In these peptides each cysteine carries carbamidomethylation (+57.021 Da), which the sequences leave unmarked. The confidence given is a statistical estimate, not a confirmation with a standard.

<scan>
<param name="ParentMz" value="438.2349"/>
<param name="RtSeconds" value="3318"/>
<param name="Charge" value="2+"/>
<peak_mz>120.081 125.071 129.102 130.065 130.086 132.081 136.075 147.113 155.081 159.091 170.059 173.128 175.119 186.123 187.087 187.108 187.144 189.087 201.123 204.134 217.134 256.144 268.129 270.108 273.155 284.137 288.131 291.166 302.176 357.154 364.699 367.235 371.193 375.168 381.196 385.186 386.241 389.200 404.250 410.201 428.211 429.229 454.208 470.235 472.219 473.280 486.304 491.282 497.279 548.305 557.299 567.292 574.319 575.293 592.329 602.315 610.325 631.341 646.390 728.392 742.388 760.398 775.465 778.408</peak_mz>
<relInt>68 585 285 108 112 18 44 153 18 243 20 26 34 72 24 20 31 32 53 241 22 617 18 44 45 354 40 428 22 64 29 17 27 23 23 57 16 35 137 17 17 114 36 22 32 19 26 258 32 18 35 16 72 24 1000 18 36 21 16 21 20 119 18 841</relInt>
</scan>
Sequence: PWTSLSGK (almost certain)
Modifications: none
Chemical formula: C40H62N10O12
Monoisotopic mass: 874.4549 Da
Precursor mass error: +0.4 ppm
Share of listed intensity explained: 78%
Bonds covered: 7 of 7
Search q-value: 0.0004
Source protein: Inter-alpha-trypsin inhibitor heavy chain 3b, tandem duplicate 1 (LOC127372346, A0A8P4KPX1)
Position in protein: 609-616
Protein's organism: Dicentrarchus labrax
Observed mass: 874.455 Da
Peptide ends: one end was not made by the enzyme
Order not fixed by the main ion series: none
Explained peaks: y1 +K 147.113, y2 +G 204.134, y3 +S 291.166, y4 +L 404.250, y5 +S 491.282, y6 +T 592.329, y7 +W 778.408, b2 +PW 284.137, b3 +T 385.186, b4 +S 472.219, y1-H2O 129.102, y1-NH3 130.086, y2-H2O 186.123, y2-NH3 187.108, y3-H2O 273.155, y4-H2O 386.241, y6-H2O 574.319, y7-H2O 760.398, y7-NH3++ 381.196, b4-H2O 454.208, b5-H2O 567.292, a2 256.144, parent-H2O++ 429.229, SL-CO internal 173.128, TS internal 189.087, SL internal 201.123, WTS-H2O internal 357.154, WTS internal 375.168, TSLS internal 389.200, imm. W 159.091

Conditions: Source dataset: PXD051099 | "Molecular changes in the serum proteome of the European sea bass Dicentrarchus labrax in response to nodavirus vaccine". The sample was sourced from Dicentrarchus labrax. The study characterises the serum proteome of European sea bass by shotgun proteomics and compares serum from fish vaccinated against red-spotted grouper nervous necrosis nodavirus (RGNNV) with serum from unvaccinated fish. Serum proteins run briefly into SDS-PAGE, excised as a single band, trypsin digested; peptides separated by reverse-phase nanoLC (Vanquish Neo) and analysed label-free on an Orbitrap Exploris 480. Sample details: material: blood serum. Enzymatic digestion was performed using trypsin. Recorded on Orbitrap Exploris 480.